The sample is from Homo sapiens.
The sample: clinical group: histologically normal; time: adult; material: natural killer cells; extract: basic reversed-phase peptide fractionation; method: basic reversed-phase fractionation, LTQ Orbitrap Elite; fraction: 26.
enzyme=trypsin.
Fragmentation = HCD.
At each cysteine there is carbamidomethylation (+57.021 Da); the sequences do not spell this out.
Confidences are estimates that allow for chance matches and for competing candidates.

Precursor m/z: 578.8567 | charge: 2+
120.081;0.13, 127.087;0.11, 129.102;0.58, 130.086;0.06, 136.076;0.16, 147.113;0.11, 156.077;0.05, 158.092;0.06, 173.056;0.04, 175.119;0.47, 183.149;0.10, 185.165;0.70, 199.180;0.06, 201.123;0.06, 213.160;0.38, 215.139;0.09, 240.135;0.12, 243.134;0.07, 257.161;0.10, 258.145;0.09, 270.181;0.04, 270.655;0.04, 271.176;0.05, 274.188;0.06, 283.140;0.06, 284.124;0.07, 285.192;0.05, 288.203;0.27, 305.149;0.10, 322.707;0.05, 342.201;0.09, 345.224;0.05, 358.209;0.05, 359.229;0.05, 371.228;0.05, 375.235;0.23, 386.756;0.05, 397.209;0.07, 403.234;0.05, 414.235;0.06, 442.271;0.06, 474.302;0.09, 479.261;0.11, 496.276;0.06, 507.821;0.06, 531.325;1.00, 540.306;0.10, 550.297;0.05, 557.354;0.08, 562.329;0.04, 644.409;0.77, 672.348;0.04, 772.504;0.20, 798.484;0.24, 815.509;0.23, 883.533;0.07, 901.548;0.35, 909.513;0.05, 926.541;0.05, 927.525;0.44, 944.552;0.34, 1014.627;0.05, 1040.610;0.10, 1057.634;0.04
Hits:
1. VLEK[Carbamyl]LGVTVR (possible, 55%)
2. [Carbamyl]-VLEKLGVTVR (possible, 45%)
Positional isomers that this scan does not fully resolve.
Protein: Actin-related protein 2 (ACTR2, P61160)
Measured neutral mass: 1155.699 Da
Identified fragments (top candidate):
  175.119 y1
  274.188 y2
  375.235 y3
  474.302 y4
  531.325 y5
  644.409 y6
  322.707 y6^2
  815.509 y7
  944.552 y8
  1057.634 y9
  213.160 b2
  342.201 b3
  883.533 b8
  442.271 b8^2
  158.092 y1-17
  257.161 y2-17
  358.209 y3-17
  798.484 y7-17
  926.541 y8-18
  927.525 y8-17
  1040.610 y9-17
  496.276 b4-17
  185.165 a2
  201.123 int VT
  215.139 int LE-28
  240.135 int GVT-18
  243.134 int LE
  258.145 int GVT
  270.181 int LGV
  285.192 int K[Carbamyl]L
  371.228 int LGVT
  414.235 int LEK[Carbamyl]